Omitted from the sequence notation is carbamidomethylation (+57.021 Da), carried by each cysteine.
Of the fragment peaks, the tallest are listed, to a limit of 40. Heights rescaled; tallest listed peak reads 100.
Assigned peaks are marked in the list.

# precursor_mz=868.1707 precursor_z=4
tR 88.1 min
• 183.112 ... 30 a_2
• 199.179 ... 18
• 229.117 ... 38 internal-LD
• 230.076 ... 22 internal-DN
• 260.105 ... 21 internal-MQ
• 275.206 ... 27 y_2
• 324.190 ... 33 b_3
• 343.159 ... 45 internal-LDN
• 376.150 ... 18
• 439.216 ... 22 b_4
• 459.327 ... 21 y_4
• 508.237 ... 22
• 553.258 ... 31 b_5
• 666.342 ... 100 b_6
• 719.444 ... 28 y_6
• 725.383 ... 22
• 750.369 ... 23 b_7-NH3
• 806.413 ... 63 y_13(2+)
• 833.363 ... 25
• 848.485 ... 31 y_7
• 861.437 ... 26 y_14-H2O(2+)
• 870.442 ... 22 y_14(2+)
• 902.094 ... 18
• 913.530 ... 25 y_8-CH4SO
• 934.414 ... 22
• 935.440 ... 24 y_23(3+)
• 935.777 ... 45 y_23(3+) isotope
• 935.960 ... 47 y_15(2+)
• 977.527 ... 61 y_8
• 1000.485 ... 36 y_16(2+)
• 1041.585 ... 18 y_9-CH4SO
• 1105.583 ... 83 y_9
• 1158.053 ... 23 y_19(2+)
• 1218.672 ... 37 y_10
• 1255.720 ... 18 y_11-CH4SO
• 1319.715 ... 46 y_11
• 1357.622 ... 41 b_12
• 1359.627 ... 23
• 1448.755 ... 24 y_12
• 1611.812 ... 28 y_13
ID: [Gln->pyro-Glu]-QVLDNLTMEKSDLEMQYETLQEELM[Oxidation]ALKK
ID confidence: 99%
Error: -5.1 ppm | Share of listed intensity explained: 87% | Bond coverage: 19 of 28 | Neutral mass: 3468.654 Da

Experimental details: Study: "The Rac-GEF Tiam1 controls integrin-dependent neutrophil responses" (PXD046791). The origin of the sample is Mus musculus. Recorded for this sample: material: neutrophils; treatment: fMLP; bait GST-Rac1-G15A; extract: GST-Rac1-G15A pull-down, high-pH reversed-phase fractions. For digestion, trypsin was used. Spectra were acquired by HCD fragmentation; the instrument was Orbitrap Fusion Lumos.